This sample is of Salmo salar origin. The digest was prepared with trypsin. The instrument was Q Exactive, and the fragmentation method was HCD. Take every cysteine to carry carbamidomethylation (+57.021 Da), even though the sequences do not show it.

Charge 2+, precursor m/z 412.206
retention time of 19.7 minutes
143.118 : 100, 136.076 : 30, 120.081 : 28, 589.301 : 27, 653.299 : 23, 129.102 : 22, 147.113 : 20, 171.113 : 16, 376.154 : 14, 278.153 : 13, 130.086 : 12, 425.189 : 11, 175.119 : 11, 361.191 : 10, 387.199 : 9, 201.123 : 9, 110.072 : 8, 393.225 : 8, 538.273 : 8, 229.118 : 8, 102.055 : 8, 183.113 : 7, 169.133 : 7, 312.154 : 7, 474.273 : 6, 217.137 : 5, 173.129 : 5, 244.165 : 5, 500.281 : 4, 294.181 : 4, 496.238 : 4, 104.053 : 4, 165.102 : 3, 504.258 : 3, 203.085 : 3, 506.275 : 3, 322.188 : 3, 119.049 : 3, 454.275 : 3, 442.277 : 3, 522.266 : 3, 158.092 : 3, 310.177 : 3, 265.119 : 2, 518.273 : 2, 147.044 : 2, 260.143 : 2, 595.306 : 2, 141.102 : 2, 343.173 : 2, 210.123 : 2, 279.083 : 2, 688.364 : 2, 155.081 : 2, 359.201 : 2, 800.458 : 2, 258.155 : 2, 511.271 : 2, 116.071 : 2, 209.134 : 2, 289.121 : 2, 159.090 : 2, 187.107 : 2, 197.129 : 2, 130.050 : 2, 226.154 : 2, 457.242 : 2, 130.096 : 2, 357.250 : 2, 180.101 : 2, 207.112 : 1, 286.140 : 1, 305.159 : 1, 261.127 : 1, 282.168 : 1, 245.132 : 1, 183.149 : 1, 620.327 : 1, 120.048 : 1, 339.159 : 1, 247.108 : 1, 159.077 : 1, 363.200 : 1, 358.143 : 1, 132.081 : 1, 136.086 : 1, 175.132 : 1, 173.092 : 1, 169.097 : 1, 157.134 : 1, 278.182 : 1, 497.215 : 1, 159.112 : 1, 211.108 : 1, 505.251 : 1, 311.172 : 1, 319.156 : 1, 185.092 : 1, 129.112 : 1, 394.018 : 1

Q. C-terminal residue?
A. Lysine (K).

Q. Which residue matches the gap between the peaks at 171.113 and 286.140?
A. That is a gap of 115.027, so it matches aspartate (D) (residue mass 115.027).

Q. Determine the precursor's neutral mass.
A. 822.397 Da, found by subtracting 1.00728 from the m/z and multiplying the difference by 2.

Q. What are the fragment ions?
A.
147.113: y1 +K
278.153: y2 +M
425.189: y3 +M(+15.99)
538.273: y4 +I
653.299: y5 +D
171.113: b2 +AV
286.140: b3 +D
129.102: y1-H2O
130.086: y1-NH3
260.143: y2-H2O
261.127: y2-NH3
361.191: y3-CH4SO
474.273: y4-CH4SO
589.301: y5-CH4SO
143.118: a2
376.154: int. DIM(+15.99)
104.053: Imm-M

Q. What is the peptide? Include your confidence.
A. AVDIM(+15.99)MK
Estimated confidence: fairly high
Could also be: none found

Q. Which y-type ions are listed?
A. y1, y2, y3, y4 and y5.